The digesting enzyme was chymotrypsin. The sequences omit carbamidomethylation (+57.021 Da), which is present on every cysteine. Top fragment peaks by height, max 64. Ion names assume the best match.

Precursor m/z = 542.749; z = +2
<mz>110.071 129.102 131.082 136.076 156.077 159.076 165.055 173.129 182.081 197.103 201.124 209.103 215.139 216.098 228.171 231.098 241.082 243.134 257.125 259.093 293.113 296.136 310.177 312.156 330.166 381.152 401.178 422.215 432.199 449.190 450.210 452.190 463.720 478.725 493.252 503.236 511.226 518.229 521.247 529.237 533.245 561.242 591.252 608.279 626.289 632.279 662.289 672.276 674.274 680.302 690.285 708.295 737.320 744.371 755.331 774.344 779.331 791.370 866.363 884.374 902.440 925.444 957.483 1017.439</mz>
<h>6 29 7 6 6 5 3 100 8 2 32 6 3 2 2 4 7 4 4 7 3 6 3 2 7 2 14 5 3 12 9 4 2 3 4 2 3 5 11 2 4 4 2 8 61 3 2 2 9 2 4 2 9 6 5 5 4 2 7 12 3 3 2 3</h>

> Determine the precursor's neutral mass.
1083.483 Da, from (m/z − 1.00728) × 2.

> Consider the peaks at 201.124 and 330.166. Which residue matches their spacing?
The interval measures 129.042 and matches glutamate (E), residue mass 129.043.

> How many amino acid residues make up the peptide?
Residue count: 10.

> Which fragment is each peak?
401.178 y4, 529.237 y5, 626.289 y6, 755.331 y7, 884.374 y8, 201.124 b2, 330.166 b3, 159.076 y2-H2O, 296.136 y3-H2O, 511.226 y5-H2O, 608.279 y6-H2O, 737.320 y7-H2O, 866.363 y8-H2O, 312.156 b3-H2O, 173.129 a2, 209.103 int. HA, 215.139 int. LE-CO, 216.098 int. QS, 231.098 int. EE-CO, 241.082 int. EE-H2O, 243.134 int. LE, 259.093 int. EE, 450.210 int. PQSH, 521.247 int. PQSHA, 110.071 imm(H)

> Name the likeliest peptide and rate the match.
SLEEPQSHAS
Estimated confidence: 99%

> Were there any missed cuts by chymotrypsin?
Yes; the enzyme missed 1, after L2.

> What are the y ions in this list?
y4, y5, y6, y7 and y8.